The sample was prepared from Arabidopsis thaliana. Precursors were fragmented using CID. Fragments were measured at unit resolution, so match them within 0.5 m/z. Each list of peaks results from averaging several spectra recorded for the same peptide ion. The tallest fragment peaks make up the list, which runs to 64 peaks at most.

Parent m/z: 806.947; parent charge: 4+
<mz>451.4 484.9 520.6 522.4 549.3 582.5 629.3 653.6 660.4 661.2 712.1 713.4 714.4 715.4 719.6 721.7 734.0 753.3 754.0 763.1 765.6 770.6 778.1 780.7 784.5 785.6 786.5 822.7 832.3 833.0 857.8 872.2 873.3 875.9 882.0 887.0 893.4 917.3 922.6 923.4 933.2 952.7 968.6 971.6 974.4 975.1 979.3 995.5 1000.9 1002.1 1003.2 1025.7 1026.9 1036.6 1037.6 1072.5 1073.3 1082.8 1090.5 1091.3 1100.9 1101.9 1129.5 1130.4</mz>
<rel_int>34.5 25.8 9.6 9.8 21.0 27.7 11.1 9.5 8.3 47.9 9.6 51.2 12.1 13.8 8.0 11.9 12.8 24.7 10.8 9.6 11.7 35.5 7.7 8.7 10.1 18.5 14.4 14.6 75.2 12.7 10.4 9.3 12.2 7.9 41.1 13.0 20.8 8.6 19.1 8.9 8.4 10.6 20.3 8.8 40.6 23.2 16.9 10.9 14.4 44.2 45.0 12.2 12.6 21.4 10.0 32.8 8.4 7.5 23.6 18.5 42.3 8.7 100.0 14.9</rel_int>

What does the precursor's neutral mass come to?
(m/z − 1.00728) × 4 = 3223.759 Da.

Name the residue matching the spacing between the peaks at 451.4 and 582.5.
gap=131.1; residue=methionine (M); residue mass=131.0

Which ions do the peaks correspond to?
| m/z | ion |
|---|---|
| 451.4 | y1 +K[iTRAQ8plex] |
| 582.5 | y2 +M |
| 713.4 | y3 +M |
| 784.5 | y4 +A |
| 968.6 | y6 +PS |
| 549.3 | b2 +[iTRAQ8plex]-ED |
| 661.2 | b6^2 |
| 822.7 | b9^2 +PIL |
| 922.6 | b11^2 +AE |
| 979.3 | b12^2 +I |
| 1036.6 | b13^2 +D |
| 1072.5 | b14^2 +A |
| 1100.9 | b15^2 +G |
| 1129.5 | b16^2 +G |
| 714.4 | y3 isotope |

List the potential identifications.
  [iTRAQ8plex]-EDPELK[iTRAQ8plex]PILAEIDAGGPSAMMK[iTRAQ8plex] (99%)

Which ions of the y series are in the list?
y1, y2, y3, y4 and y6.

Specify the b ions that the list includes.
b2, b6, b9, b11, b12, b13, b14, b15 and b16.